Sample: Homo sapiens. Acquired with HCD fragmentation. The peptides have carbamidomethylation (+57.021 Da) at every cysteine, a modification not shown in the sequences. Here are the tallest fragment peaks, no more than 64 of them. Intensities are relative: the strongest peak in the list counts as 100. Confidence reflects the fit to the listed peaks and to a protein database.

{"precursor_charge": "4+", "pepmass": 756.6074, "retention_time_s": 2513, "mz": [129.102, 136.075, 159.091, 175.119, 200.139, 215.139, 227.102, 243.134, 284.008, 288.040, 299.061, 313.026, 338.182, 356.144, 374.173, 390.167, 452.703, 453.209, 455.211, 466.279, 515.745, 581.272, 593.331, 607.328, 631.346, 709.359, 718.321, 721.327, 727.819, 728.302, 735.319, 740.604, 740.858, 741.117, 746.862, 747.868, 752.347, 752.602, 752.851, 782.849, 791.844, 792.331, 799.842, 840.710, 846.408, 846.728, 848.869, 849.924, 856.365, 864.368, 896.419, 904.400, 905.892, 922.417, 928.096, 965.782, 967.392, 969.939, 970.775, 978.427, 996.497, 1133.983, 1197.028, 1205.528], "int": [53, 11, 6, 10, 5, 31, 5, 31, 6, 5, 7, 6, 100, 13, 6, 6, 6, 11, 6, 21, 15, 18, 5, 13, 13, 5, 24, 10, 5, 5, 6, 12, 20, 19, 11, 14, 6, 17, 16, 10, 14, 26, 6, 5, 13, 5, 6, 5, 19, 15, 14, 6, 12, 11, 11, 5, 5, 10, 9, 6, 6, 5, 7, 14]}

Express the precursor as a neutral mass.
Mass (neutral) 3022.400 Da, computed as (m/z − 1.00728) × 4.

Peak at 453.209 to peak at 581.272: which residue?
The gap amounts to 128.063; the matching residue is glutamine (Q) at residue mass 128.059.

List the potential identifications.
1) KLEM[Oxidation]IKPEEVNLEEYEEWHQDYR (confidence 0.99)

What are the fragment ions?
ion	m/z
y2	338.182
y11++	792.331
y5	718.321
parent-CH4SO++++ isotope	740.858
y4	581.272
parent-NH3++++ isotope	752.602
parent-NH3++++ 2nd isotope	752.851
b5	631.346
int(PEE)	356.144
b10++	607.328
y13++	905.892
parent-CH4SO++++	740.604
y3	453.209
y21+++	928.096
Y immonium	136.075
y1	175.119
y18++	1197.028
int(PEEV)	455.211
y6	904.400
y6++	452.703
y12++	848.869
W immonium	159.091
int(LEM[Oxidation])	390.167
parent-NH3++++	752.347
b14++	849.924
y22+++	965.782

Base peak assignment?
m/z 338.182 corresponds to y2, i.e. the last 2 residues (YR), charge 1+.

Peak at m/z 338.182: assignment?
For m/z 338.182, the assignment is y2: the last 2 residues (YR), charge 1+.

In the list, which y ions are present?
y1, y2, y3, y4, y5, y6, y11, y12, y13, y18, y21 and y22.

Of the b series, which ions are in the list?
b5, b10 and b14.